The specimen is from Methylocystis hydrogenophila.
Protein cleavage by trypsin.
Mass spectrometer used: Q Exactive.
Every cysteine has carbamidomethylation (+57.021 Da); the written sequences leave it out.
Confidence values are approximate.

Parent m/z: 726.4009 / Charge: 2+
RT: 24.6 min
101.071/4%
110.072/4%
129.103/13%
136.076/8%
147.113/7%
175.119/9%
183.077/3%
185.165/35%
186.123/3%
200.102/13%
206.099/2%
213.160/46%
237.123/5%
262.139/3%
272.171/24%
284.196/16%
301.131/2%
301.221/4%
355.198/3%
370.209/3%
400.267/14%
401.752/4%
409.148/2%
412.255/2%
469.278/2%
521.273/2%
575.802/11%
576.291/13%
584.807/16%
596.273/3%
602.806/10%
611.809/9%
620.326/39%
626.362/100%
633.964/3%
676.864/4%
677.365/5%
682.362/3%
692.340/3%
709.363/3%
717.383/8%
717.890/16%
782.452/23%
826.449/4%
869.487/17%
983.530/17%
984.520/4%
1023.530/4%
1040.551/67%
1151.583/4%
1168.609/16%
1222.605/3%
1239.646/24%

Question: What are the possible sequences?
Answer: VLAQGNSAVPDKPR
Certainty: very strong
Close rivals: none found

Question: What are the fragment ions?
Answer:
101.071  Q immonium
175.119  y1
185.165  a2
200.102  internal-AQ
213.160  b2
272.171  y2
284.196  b3
355.198  internal-SAVP
370.209  internal-LAQG
400.267  y3
412.255  b4
469.278  b5
575.802  y11-18(2+)
576.291  y11-17(2+)
584.807  y11(2+)
611.809  y12-17(2+)
620.326  y12(2+)
676.864  y13(2+)
677.365  y13(2+)+i
717.890  precursor-17(2+)
782.452  y7
869.487  y8
983.530  y9
1023.530  y10-17
1040.551  y10
1151.583  y11-17
1168.609  y11
1239.646  y12

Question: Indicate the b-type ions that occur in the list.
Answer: b2, b3, b4 and b5.

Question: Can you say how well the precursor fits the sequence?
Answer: Error in ppm: -1.4 (calculated m/z 726.4019).

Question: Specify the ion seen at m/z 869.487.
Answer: m/z 869.487, ion y8, the last 8 residues (SAVPDKPR), charge 1+.